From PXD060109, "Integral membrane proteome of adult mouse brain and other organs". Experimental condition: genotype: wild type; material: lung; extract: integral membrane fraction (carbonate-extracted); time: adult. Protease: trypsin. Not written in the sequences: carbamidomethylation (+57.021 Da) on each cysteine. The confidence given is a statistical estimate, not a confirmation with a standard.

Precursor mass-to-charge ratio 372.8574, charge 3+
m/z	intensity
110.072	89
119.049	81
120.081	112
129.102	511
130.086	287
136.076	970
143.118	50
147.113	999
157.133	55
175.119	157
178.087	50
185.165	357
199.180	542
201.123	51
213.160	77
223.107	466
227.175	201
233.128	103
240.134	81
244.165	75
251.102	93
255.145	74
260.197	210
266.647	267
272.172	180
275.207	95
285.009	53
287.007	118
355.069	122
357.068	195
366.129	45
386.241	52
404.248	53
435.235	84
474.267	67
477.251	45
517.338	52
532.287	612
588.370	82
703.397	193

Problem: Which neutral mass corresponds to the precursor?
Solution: Subtract 1.00728 from the m/z and multiply the result by 3: 1115.550 Da.

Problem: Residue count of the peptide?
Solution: Number of residues: 9.

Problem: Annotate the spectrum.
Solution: 147.113 (y(1)); 275.207 (y(2)); 404.248 (y(3)); 517.338 (y(4)); 588.370 (y(5)); 703.397 (y(6)); 477.251 (y(8)++); 251.102 (b(2)); 129.102 (y(1)-H2O); 130.086 (y(1)-NH3); 386.241 (y(3)-H2O); 223.107 (a(2)); 366.129 (internal SYD); 136.076 (immonium Y)

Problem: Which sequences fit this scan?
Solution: {"YSYDALEKK": 0.99}

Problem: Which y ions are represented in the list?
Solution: y1, y2, y3, y4, y5, y6 and y8.

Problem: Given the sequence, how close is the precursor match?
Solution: The calculated m/z equals 372.8572; accordingly, the error equals +0.4 ppm.

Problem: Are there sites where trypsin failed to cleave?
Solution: Uncut after K8; total 1.

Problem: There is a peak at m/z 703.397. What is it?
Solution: The peak at m/z 703.397 is y(6): the last 6 residues (DALEKK), charge 1+.